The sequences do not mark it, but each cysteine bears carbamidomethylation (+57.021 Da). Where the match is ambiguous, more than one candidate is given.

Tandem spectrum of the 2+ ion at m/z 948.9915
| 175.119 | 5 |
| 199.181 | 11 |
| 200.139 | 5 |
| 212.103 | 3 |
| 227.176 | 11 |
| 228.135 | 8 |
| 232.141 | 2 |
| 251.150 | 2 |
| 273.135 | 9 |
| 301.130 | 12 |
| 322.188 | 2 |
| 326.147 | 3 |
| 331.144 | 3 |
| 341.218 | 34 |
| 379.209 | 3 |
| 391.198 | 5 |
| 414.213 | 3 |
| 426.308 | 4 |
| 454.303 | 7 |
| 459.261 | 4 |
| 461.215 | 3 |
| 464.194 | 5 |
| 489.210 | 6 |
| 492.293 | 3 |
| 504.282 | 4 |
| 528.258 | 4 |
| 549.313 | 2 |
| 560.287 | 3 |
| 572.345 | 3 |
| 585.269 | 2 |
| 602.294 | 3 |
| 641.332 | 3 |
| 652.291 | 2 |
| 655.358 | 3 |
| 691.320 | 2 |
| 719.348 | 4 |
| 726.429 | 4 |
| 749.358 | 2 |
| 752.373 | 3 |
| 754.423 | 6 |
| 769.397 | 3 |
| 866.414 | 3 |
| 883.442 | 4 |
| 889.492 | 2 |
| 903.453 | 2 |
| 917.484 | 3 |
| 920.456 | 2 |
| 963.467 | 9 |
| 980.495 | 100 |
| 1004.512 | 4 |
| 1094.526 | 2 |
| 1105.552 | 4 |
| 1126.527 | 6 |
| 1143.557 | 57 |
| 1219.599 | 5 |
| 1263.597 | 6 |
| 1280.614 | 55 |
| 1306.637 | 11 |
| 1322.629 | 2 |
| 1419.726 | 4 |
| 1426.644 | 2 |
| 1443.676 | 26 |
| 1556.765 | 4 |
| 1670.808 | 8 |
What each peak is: 175.12: y(1); 232.14: y(2); 379.21: y(3); 492.29: y(4); 655.36: y(5); 769.40: y(6); 883.44: y(7); 980.50: y(8); 1143.56: y(9); 1280.61: y(10); 1443.68: y(11); 1556.77: y(12); 1670.81: y(13); 227.18: b(2); 341.22: b(3); 454.30: b(4); 754.42: b(6); 917.48: b(7); 752.37: y(6)-17; 866.41: y(7)-17; 963.47: y(8)-17; 1126.53: y(9)-17; 1263.60: y(10)-17; 1426.64: y(11)-17; 199.18: a(2); 426.31: a(4); 726.43: a(6); 889.49: a(7); 200.14: internal IN-28; 212.10: internal PN; 228.14: internal IN; 273.14: internal YH-28; 301.13: internal YH; 326.15: internal PNN; 391.20: internal NLY; 414.21: internal LYH; 464.19: internal YHY; 489.21: internal YPNN; 504.28: internal INLY; 528.26: internal NLYH; 602.29: internal PNNYL; 749.36: internal PNNYLF
Proposed peptide: LINLYHYPNNYLFGR 0.99
Explained intensity: 87%
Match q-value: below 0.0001
Protein: Uncharacterized protein (g.29678, A0A1B6ENC0)
Protein positions: 31-45
Order not fixed by the main ion series: none

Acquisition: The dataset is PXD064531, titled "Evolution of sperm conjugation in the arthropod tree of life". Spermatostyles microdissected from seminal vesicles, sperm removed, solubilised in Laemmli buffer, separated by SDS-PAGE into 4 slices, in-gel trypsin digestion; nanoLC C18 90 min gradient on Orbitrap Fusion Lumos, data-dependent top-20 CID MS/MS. Conditions of this sample: organism: Cuerna striata; material: spermatostyles (pooled from several males); extract: SDS-PAGE gel slice, in-gel tryptic digest; fraction: gel slice 2. The enzyme used for digestion was trypsin. MS/MS acquired on Orbitrap Fusion Lumos.